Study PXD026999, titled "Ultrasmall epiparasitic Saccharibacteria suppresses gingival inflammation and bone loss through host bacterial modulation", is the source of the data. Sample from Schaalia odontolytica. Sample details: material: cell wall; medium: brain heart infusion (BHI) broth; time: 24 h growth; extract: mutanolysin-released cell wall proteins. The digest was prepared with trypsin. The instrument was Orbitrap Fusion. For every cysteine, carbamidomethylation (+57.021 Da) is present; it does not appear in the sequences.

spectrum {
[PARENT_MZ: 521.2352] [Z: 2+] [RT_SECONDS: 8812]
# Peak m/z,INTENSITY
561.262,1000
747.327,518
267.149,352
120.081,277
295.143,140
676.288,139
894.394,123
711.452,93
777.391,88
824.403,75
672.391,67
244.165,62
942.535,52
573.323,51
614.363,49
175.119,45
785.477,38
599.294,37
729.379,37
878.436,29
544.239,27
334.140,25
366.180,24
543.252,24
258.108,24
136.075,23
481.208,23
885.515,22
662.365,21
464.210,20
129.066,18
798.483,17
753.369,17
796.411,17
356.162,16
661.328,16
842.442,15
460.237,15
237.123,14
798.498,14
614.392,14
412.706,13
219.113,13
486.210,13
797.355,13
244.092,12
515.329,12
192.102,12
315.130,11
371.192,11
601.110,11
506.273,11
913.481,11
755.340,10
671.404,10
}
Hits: {"FFADPSSDR": "99%"}
Modifications: none | Calculated mass: 1040.4563 Da | Mass error: -0.5 ppm | Cleavages seen: 6 of 8 | Neutral mass: 1040.456 Da
Fragment annotation:
- y5, 561.26
- y7, 747.33
- a2, 267.15
- imm(F), 120.08
- b2, 295.14
- y6, 676.29
- y8, 894.39
- y1, 175.12
- y5-17, 544.24
- internal FAD, 334.14
- b3, 366.18
- y5-18, 543.25
- b4, 481.21
- y4, 464.21
- internal FA, 219.11